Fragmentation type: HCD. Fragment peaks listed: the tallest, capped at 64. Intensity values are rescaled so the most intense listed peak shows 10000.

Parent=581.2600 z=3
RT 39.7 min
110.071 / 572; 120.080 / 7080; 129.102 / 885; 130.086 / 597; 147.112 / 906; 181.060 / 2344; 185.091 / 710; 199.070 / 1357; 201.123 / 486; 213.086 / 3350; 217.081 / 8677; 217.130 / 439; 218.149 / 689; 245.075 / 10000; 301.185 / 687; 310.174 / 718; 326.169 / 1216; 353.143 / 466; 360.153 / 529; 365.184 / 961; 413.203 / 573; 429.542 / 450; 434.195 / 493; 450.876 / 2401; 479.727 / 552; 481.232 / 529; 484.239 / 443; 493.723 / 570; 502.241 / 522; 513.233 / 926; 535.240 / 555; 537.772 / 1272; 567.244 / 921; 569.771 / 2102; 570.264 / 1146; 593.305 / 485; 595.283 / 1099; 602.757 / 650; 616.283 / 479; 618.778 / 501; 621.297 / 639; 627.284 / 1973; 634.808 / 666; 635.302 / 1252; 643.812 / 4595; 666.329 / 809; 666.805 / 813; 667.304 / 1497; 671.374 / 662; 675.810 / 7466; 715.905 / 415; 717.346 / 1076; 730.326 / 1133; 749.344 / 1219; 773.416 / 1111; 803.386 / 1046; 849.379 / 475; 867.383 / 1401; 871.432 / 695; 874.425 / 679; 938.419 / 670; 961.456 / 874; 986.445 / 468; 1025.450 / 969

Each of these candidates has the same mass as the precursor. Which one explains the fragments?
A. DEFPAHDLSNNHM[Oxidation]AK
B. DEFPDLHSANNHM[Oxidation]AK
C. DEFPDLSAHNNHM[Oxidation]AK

C

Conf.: 90%
Peak annotations: immonium H = 110.07 | immonium F = 120.08 | y1-H2O = 129.10 | y1-NH3 = 130.09 | y1 = 147.11 | internal PD-CO = 185.09 | y2-NH3 = 201.12 | internal PD = 213.09 | a2 = 217.08 | y2 = 218.15 | b2 = 245.08 | y3-CH4SO = 301.19 | internal PDL = 326.17 | internal FPD = 360.15 | y3 = 365.18 | internal PDLS = 413.20 | y7²⁺ = 434.20 | y12³⁺ = 450.88 | y9-CH4SO²⁺ = 481.23 | internal PDLSA = 484.24 | y4 = 502.24 | y9²⁺ = 513.23 | y10-CH4SO²⁺ = 537.77 | y10²⁺ = 569.77 | y11-CH4SO²⁺ = 595.28 | y5 = 616.28 | internal PDLSAH = 621.30 | y11²⁺ = 627.28 | y12-CH4SO²⁺ = 643.81 | y6-CH4SO = 666.33 | y12-H2O²⁺ = 666.81 | y12-NH3²⁺ = 667.30 | y12²⁺ = 675.81 | y13-CH4SO²⁺ = 717.35 | y6 = 730.33 | y13²⁺ = 749.34 | y7-CH4SO = 803.39 | y7 = 867.38 | y8-CH4SO = 874.43 | y8 = 938.42 | y9-CH4SO = 961.46 | y9 = 1025.45